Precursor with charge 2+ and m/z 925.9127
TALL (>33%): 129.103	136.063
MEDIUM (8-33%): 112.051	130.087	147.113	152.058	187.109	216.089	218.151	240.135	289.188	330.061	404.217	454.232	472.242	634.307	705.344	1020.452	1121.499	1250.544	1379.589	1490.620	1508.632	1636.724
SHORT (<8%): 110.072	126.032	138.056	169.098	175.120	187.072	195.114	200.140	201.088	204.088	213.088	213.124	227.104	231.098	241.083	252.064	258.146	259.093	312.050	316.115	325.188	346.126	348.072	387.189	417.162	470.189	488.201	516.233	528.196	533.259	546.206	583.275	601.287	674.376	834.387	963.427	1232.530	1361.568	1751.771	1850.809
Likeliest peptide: DVKEEETGEEATEDAAK [99%]
Modified residues: none | Formula: C74H119N19O36 | Theoretical neutral mass: 1849.8065 Da | Mass error: +2.3 ppm | Matched intensity: 73% | Bond coverage: 15 of 16 | Protein match: Protein disulfide-isomerase (A0A913X8F3) | Species: Exaiptasia diaphana | Observed mass: 1849.811 Da | Specificity: one end was not made by the enzyme | Residues whose order the peaks leave open: D1-V2
Fragment ions: y1-H2O at 129.10; y11 at 1121.50; y10 at 1020.45; y14 at 1508.63; y15 at 1636.72; b4 at 472.24; y12 at 1250.54; a2 at 187.11; y7 at 705.34; y13 at 1379.59; y3 at 289.19; y1 at 147.11; y2 at 218.15; internal KE-H2O at 240.14; y4 at 404.22; y1-NH3 at 130.09; b4-H2O at 454.23; y6 at 634.31; y14-H2O at 1490.62; internal EE-H2O at 241.08; b5 at 601.29; y8 at 834.39; internal EE at 259.09; p at 1850.81; internal KE at 258.15; y12-H2O at 1232.53; internal EETG at 417.16; internal ET-H2O at 213.09; internal ET at 231.10; y5 at 533.26; internal TED at 346.13; y9 at 963.43; internal GE at 187.07; internal GEE at 316.12; y13-H2O at 1361.57; internal EA at 201.09; y5-NH3 at 516.23; b3-H2O at 325.19; y2-H2O at 200.14; y4-NH3 at 387.19; b5-H2O at 583.28

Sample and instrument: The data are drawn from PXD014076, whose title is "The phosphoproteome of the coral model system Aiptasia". organism=Exaiptasia diaphana. Recorded for this sample: material: whole anemones; extract: TiO2 phosphopeptide enrichment after high pH fractionation. Digestion was done with trypsin. Charge deconvolution was applied to those fragments whose charge was readable.